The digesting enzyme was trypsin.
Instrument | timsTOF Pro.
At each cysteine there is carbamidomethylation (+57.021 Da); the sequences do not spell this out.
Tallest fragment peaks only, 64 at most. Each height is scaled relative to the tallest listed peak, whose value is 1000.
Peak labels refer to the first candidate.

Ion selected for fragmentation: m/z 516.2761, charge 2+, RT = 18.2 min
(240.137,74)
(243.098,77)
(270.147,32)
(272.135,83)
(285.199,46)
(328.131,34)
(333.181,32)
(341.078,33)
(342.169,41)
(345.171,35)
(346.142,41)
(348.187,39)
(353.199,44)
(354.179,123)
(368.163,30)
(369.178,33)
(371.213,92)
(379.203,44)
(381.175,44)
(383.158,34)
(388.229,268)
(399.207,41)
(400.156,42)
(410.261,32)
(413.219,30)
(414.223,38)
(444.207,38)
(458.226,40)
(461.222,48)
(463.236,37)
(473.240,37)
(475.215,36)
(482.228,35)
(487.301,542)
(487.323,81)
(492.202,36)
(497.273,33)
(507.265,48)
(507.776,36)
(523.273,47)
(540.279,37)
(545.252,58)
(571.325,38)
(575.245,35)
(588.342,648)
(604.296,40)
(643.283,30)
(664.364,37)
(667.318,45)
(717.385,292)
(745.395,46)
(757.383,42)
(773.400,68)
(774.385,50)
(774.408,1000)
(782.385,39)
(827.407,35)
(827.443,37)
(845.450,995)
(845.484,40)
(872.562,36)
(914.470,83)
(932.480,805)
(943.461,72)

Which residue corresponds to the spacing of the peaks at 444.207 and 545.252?
Measured gap 101.045 versus residue mass 101.048: a match to threonine (T).

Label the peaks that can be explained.
388.229 = y3, 487.301 = y4, 588.342 = y5, 717.385 = y6, 774.408 = y7, 845.450 = y8, 932.480 = y9, 444.207 = b5, 545.252 = b6, 272.135 = y2-NH3, 571.325 = y5-NH3, 757.383 = y7-NH3, 827.443 = y8-H2O, 414.223 = y8-H2O²⁺, 914.470 = y9-H2O, 458.226 = y9-NH3²⁺, 240.137 = b3-H2O, 507.265 = precursor-H2O²⁺

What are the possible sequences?
1) VSAGETVVNR (prob. 99%)

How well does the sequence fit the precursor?
Theoretical m/z = 516.2776, thus error = -3.0 ppm.